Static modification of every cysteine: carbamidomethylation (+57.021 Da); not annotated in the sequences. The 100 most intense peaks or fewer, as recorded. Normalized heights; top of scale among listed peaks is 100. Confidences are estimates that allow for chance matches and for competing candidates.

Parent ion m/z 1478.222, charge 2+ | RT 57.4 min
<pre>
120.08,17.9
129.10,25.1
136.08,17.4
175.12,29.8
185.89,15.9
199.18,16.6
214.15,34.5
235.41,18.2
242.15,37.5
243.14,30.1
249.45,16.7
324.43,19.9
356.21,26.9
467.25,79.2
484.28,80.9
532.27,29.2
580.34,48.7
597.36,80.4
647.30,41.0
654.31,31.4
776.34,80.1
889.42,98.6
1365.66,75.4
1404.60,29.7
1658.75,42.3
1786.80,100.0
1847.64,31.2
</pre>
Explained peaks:
y1+: 175.12
y4+: 532.27
y5+: 647.30
y6+: 776.34
y7+: 889.42
y11+: 1365.66
y14+: 1786.80
b2+: 242.15
b4+: 484.28
b5+: 597.36
b4-NH3+: 467.25
b5-NH3+: 580.34
a2+: 214.15
internal LE: 243.14
internal ILE: 356.21
Imm-F: 120.08
Imm-Y: 136.08
ID: QILEILNSTGVEYETFDILEDEEVR as its M+1 isotope
Confidence in the match: tentative
Also possible: QILEILN(deam)STGVEYETFDILEDEEVR [tentative]
Deamidation and a 13C precursor both add about 1 Da.
Protein match: Glutaredoxin-3 (GLRX3, O76003); Taxon: Homo sapiens; Precursor neutral mass: 2954.429 Da (M+1 peak)

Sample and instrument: The biological source of the sample is Homo sapiens. Enzyme used for proteolysis: trypsin. The data were collected using HCD fragmentation.